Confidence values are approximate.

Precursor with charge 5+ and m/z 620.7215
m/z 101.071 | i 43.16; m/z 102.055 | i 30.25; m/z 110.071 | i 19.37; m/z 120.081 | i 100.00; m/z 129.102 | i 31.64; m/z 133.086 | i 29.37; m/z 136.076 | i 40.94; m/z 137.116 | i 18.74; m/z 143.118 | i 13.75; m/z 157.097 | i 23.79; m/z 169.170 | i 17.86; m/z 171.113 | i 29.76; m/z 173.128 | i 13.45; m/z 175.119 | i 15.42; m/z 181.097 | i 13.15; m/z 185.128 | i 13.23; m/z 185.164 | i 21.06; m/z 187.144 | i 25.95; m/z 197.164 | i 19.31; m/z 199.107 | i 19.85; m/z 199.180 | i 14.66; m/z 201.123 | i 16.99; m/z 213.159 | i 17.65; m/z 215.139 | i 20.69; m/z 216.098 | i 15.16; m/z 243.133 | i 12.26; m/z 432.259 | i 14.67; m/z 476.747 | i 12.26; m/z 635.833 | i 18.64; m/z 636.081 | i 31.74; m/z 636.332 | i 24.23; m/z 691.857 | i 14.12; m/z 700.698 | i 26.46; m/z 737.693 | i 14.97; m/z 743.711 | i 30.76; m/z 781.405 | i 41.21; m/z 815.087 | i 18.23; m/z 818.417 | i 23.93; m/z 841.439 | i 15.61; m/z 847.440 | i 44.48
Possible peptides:
* VGSTSQPTLETFQDLLHRHPDAFYLAR, fairly high, 90%
Theoretical neutral mass: 3098.5574 Da; Explained intensity: 66%; Cleavages seen: 9 of 26; Species: Homo sapiens; Neutral mass: 3098.571 Da
Peak identities: 101.071 imm Q, 102.055 imm E, 110.071 imm H, 120.081 imm F, 129.102 a2, 136.076 imm Y, 157.097 b2, 171.113 int. PT-CO, 175.119 y1, 181.097 int. PT-H2O, 185.128 int. LA, 187.144 int. TL-CO, 199.107 int. PT, 215.139 int. TL, 216.098 int. SQ, 243.133 int. LE, 476.747 y8²⁺, 691.857 y11²⁺, 700.698 y17³⁺, 743.711 y18³⁺, 781.405 y19³⁺, 815.087 y20³⁺, 847.440 y21³⁺

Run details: The specimen is from Homo sapiens. Sample details: material: prostate tissue (FFPE radical prostatectomy); extract: whole cell protein extract, SAX fractionated; method: Super-SILAC spike-in reference, Q Exactive. Protease for the digest: trypsin. Ion dissociation was performed by HCD.